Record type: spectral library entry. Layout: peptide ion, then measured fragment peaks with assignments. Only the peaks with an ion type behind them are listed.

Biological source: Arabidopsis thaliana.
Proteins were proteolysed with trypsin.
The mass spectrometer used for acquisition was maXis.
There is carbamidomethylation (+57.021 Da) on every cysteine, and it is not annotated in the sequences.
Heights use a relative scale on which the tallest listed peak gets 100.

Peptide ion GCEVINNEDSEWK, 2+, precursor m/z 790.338
347.10 70 b3
418.17 26 a4
446.17 35 b4
462.23 30 y3
793.33 49 y6
1021.42 100 y8
1134.51 71 y9
1233.57 58 y10
1362.61 30 y11
How sure: 99%

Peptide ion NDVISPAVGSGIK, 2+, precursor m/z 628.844
230.08 48 b2
315.17 26 int(AVGS)
329.15 67 b3
461.27 39 y5
512.23 23 b5-NH3
560.34 25 y6
631.37 46 y7
728.43 44 y8
815.46 100 y9
928.54 52 y10
How sure: 99%

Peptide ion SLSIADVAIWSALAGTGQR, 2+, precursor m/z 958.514
461.25 24 y4
518.27 51 y5
589.31 56 y6
668.36 24 b7-H2O
702.39 57 y7
773.42 72 y8
842.43 31 y9-H2O
860.46 84 y9
870.49 29 b9
1046.54 100 y10
1159.62 30 y11
1230.64 37 y12
How sure: 99%